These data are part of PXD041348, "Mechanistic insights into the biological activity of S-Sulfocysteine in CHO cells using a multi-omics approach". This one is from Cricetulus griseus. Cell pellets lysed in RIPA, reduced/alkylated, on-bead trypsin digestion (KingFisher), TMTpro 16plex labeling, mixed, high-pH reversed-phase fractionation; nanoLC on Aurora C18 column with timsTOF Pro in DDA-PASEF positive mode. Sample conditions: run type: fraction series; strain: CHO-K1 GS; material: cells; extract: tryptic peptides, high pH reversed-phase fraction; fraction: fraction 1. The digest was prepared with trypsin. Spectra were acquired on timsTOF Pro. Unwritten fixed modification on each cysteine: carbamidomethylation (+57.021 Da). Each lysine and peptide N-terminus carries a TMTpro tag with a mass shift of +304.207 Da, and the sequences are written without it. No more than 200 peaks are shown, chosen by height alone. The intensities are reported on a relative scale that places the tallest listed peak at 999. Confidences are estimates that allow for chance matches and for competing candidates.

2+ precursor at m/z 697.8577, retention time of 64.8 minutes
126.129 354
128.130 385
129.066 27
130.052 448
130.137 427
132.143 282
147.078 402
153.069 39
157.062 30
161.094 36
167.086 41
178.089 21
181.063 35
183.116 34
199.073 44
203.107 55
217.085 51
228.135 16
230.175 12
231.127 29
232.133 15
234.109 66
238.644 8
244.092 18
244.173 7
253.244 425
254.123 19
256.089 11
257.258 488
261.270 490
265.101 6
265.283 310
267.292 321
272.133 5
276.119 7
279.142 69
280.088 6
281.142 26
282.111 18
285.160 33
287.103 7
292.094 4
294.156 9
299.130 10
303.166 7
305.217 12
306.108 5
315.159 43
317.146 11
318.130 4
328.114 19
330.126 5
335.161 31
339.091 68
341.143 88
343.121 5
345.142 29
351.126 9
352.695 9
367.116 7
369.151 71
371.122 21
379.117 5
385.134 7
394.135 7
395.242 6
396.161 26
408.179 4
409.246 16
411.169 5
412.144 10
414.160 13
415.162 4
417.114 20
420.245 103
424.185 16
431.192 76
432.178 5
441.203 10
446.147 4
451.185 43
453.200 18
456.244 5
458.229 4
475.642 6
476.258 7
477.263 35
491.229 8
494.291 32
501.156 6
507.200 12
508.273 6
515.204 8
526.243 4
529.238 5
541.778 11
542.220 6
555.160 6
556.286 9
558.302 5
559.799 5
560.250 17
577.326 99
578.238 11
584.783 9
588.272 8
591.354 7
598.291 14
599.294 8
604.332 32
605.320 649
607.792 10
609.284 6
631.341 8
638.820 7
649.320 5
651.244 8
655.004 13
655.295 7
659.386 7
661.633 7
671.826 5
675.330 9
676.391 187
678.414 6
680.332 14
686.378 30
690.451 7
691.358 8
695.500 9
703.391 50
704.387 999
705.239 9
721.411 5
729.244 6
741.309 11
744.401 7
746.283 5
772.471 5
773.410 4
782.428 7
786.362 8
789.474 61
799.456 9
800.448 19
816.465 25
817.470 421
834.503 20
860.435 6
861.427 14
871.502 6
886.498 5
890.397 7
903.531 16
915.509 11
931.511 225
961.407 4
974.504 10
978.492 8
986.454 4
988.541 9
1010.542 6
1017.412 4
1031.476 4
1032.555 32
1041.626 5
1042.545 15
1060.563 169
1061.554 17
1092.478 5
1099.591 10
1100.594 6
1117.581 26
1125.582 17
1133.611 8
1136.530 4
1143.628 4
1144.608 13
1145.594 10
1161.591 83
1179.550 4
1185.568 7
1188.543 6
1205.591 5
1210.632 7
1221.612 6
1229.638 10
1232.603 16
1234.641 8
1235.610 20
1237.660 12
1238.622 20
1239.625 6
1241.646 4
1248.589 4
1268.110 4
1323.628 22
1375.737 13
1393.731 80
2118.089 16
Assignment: DGQVINETSQ
Confidence: secure, 99%
Other candidates: none found
Modifications: only the fixed ones | Formula: C51[13C]7H96N14[15N]2O23 | Theoretical neutral mass: 1393.7010 Da | Share of listed intensity explained: 52% | Backbone bonds with an ion: 9 of 9 | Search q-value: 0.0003 | Taxon: Cricetulus griseus | Termini: one end was not made by the enzyme
Peak annotations:
mz,ion
147.078,y1
234.109,y2
335.161,y3
578.238,y5
420.245,b1
477.263,b2
605.320,b3
704.387,b4
817.470,b5
931.511,b6
1060.563,b7
1161.591,b8
129.066,y1-H2O
217.085,y2-NH3
317.146,y3-H2O
318.130,y3-NH3
686.378,b4-H2O
799.456,b5-H2O
800.448,b5-NH3
1042.545,b7-H2O
577.326,a3
676.391,a4
789.474,a5
1133.611,a8
228.135,internal QV
244.092,internal NE
345.142,internal NET
456.244,internal VINE
126.129,reporter
128.130,reporter
130.137,reporter
132.143,reporter